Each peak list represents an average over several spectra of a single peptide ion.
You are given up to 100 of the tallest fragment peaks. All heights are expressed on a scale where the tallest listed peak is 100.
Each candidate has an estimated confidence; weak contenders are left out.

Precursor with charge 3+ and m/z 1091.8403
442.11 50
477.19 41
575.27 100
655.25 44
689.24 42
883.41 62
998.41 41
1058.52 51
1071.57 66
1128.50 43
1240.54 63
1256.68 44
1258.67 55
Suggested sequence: HGLAM(+15.99)EIDDEISTDDNDKEALQEIVNNTK
P(correct): 0.90
Runners-up: none
Formula: C134H217N37O56S; Monoisotopic mass: 3272.4991 Da; Matched intensity: 66%; Bonds covered: 7 of 28
Peak assignments:
ion	m/z
y5	575.27
b11	1240.54
b8	883.41
y11	1258.67
y9	1058.52
b8²⁺	442.11
b6	655.25
b9	998.41

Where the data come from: Derived from Zea mays. Frag. method: HCD. MS2 resolution: low (0.5 m/z tolerance).